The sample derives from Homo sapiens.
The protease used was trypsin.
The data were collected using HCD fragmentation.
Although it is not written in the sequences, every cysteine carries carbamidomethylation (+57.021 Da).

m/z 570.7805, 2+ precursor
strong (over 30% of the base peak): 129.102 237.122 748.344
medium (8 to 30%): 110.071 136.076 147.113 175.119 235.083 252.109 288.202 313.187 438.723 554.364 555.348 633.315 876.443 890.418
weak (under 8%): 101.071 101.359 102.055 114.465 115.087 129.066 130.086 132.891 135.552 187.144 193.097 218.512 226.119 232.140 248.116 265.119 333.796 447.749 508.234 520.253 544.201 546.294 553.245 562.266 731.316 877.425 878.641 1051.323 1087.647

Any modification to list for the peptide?
Yes, specifically deamidation on N4.

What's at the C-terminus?
The residue is arginine (R).

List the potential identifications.
TYKN(+0.98)SEELR
Est. probability: 99%

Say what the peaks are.
y1 175.12, y2 288.20, y4 546.29, y5 633.32, y6 748.34, y7 876.44, y7²⁺ 438.72, y8²⁺ 520.25, b2 265.12, b4 508.23, y6-NH3 731.32, a2 237.12, p-NH3²⁺ 562.27, imm(E) 102.06, imm(Y) 136.08

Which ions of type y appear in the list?
y1, y2, y4, y5, y6, y7 and y8.

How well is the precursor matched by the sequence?
A theoretical m/z of 570.7802 puts the error at +0.5 ppm.